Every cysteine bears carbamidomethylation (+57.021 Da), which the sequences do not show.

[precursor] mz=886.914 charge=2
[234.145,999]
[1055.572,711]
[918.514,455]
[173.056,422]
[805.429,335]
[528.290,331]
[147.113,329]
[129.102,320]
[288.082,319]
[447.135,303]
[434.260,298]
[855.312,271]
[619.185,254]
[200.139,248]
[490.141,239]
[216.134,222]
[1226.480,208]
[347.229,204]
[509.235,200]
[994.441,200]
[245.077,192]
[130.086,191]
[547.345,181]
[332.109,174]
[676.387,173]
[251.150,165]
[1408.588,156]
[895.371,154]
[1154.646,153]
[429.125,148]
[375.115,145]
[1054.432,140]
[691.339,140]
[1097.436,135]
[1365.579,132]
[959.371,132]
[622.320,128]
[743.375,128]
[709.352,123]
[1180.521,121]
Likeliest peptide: (carb)-EDSDEVHLEELSLSK
P(correct): 99%
Elemental formula: C73H117N19O32 | Theoretical neutral mass: 1771.8112 Da | Bond coverage: 14 of 14 | Protein match: Lymphocyte-specific protein 1 (LSP1, P33241) | Organism: Homo sapiens | Order not shown by the fragments: none
Peak labels: 129.102 [y1-H2O]; 130.086 [y1-NH3]; 147.113 [y1]; 173.056 [b1]; 216.134 [y2-H2O]; 234.145 [y2]; 245.077 [DE internal]; 251.150 [HL internal]; 288.082 [b2]; 332.109 [SDE internal]; 347.229 [y3]; 375.115 [b3]; 434.260 [y4]; 447.135 [DSDE internal]; 490.141 [b4]; 509.235 [HLEE internal]; 528.290 [y9++]; 547.345 [y5]; 619.185 [b5]; 676.387 [y6]; 743.375 [y13++]; 805.429 [y7]; 855.312 [b7]; 918.514 [y8]; 1055.572 [y9]; 1097.436 [b9]; 1154.646 [y10]; 1226.480 [b10]; 1408.588 [b12-H2O]

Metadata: Taxon: Homo sapiens. Sample conditions: clinical group: histologically normal; time: adult; material: CD4+ T cells; extract: basic reversed-phase peptide fractionation; method: basic reversed-phase fractionation, LTQ Orbitrap Elite; fraction: 24. Cleavage enzyme: trypsin. Fragmentation | HCD.